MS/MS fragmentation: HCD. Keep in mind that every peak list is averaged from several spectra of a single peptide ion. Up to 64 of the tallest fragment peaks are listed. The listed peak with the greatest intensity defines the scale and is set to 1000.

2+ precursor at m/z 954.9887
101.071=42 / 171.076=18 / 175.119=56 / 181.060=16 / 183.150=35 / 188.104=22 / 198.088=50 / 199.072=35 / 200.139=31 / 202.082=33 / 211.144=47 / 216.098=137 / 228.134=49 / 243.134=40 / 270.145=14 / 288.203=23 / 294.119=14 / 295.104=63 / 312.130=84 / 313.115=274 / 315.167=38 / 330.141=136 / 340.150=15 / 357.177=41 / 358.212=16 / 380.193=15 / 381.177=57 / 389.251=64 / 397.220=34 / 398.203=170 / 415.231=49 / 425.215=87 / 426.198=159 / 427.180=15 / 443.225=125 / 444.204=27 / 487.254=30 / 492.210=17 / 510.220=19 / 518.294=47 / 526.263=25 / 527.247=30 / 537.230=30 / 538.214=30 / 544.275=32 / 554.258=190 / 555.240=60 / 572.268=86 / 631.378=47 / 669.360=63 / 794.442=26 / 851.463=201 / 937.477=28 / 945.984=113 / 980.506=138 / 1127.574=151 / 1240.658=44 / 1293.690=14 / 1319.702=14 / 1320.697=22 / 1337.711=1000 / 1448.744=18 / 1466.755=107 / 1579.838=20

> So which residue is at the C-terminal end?
Arginine, symbol R.

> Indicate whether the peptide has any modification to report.
None to report.

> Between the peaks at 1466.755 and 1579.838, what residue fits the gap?
Here the gap is 113.083, a match for leucine or isoleucine (L/I) with its residue mass of 113.084.

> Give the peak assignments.
175.12,y1 +R
288.20,y2 +L
389.25,y3 +T
518.29,y4 +E
631.38,y5 +I
794.44,y6 +Y
851.46,y7 +G
980.51,y8 +E
1127.57,y9 +F
1240.66,y10 +L
1337.71,y11 +P
669.36,y11^2+
1466.76,y12 +E
1579.84,y13 +L
216.10,b2 +QS
330.14,b3 +N
443.23,b4 +L
572.27,b5 +E
1319.70,y11-H2O
1320.70,y11-NH3
1448.74,y12-H2O
198.09,b2-H2O
199.07,b2-NH3
312.13,b3-H2O
313.12,b3-NH3
425.22,b4-H2O
426.20,b4-NH3
554.26,b5-H2O
555.24,b5-NH3
101.07,a1
188.10,a2
415.23,a4
544.28,a5
945.98,parent-H2O^2+
183.15,PL-CO internal
200.14,NL-CO internal
202.08,SN internal
211.14,PL internal
228.13,NL internal
243.13,LE internal
315.17,SNL internal
357.18,NLE internal
358.21,PLF internal
444.20,SNLE internal
487.25,EPLF internal

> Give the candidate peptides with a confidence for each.
QSNLEPLFEGYIETLR
Certainty: firm

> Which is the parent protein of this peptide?
Keratin, type II cuticular Hb6 (KRT86, O43790), residues 148 to 163 (shared; other genes: 1).

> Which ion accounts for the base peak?
The peak at m/z 1337.711 is y11: the last 11 residues (PLFEGYIETLR), charge 1+.

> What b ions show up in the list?
b2, b3, b4 and b5.

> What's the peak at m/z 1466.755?
Peak m/z 1466.755 -> y12: the last 12 residues (EPLFEGYIETLR), charge 1+.